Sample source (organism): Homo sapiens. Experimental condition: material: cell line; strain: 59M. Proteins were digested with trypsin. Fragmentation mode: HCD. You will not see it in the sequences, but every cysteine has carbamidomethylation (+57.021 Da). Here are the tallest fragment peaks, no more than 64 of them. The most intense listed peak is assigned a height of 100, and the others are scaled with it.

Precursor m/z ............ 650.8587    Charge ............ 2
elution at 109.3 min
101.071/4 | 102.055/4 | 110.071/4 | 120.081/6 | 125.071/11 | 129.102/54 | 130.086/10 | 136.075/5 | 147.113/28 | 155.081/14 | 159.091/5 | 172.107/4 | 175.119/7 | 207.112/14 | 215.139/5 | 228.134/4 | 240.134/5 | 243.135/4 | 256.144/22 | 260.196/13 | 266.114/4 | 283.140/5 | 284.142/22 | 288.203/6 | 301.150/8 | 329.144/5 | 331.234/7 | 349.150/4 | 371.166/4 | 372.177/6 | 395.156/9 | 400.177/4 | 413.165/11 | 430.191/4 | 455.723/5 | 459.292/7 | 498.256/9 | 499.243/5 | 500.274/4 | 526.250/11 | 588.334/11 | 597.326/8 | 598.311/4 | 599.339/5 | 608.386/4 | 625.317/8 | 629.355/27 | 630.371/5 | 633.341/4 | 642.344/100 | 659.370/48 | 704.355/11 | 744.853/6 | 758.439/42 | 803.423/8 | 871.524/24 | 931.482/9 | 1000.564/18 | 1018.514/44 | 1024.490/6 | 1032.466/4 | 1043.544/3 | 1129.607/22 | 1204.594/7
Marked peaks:
ion	m/z
y1 +K	147.113
y2 +I	260.196
y3 +A	331.234
y4 +Q	459.292
y5 +E	588.334
y6 +A	659.370
y7 +V	758.439
y8 +L	871.524
y9 +E	1000.564
y10 +E	1129.607
b1 +[+43.0058]-K	172.107
b2 +E	301.150
b3 +E	430.191
b5 +LV	642.344
y1-H2O	129.102
y1-NH3	130.086
b2-H2O	283.140
b3-NH3	413.165
b4-NH3	526.250
b5-NH3	625.317
b9-NH3	1024.490
int(EL-CO)	215.139
int(EL)	243.135
int(AEQ)	329.144
int(EEL)	372.177
immonium Q	101.071
immonium E	102.055
Candidate peptides:
1. [+43.0058]-KEELVAEQAIK (moderate, 80%)
2. [+43.0058]-KEELVAEQALK (very low, 20%)
Mass alone cannot separate the I and L versions.
Precursor neutral mass: 1299.703 Da